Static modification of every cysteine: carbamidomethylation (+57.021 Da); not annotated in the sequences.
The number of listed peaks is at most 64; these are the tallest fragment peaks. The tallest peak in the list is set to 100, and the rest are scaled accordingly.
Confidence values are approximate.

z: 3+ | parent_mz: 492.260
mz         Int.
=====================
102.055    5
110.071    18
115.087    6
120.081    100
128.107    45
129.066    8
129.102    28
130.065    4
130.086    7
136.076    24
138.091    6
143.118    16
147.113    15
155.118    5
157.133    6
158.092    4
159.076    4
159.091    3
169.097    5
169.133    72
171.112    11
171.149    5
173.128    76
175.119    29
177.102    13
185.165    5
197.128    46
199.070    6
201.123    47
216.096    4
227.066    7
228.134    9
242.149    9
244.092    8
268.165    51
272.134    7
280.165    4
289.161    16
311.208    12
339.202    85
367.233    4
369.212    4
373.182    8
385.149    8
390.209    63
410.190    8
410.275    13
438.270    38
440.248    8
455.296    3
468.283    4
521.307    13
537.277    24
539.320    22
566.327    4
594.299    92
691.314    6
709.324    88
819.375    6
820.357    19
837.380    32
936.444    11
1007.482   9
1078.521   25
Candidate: VTPVAAVQDGFTNR (99%)
PTMs: none
Calculated mass: 1473.7576 Da
Intensity explained: 80%
Bonds covered: 11 of 13
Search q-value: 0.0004
Protein: Secretogranin-3 (Scg3, P47867)
Position in protein: 233-246
Order taken from the database: V1-T2, P3-V4
Annotated peaks: imm. F (120.081), int. VA-CO (143.118), y1-NH3 (158.092), int. PV-CO (169.133), int. VA (171.112), a2 (173.128), y1 (175.119), int. PV (197.128), b2 (201.123), int. TN (216.096), int. VQ (228.134), int. VAA (242.149), int. QD (244.092), int. PVA (268.165), y2-NH3 (272.134), b3-H2O (280.165), y2 (289.161), int. PVAA (339.202), int. TPVA (369.212), y3-NH3 (373.182), y3 (390.209), y7-H2O++ (410.190), int. PVAAV (438.270), b5 (468.283), b6-H2O (521.307), y4 (537.277), b6 (539.320), int. PVAAVQ (566.327), y5 (594.299), y6-H2O (691.314), y6 (709.324), y7-H2O (819.375), y7-NH3 (820.357), y7 (837.380), y8 (936.444), y9 (1007.482), y10 (1078.521)

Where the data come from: The origin of the sample is Mus musculus. Sample details: strain: NOD; material: pancreatic islets. Proteins were proteolysed with trypsin. Instrument: timsTOF. Fragment peaks have been charge-reduced to 1+ wherever their charge could be determined.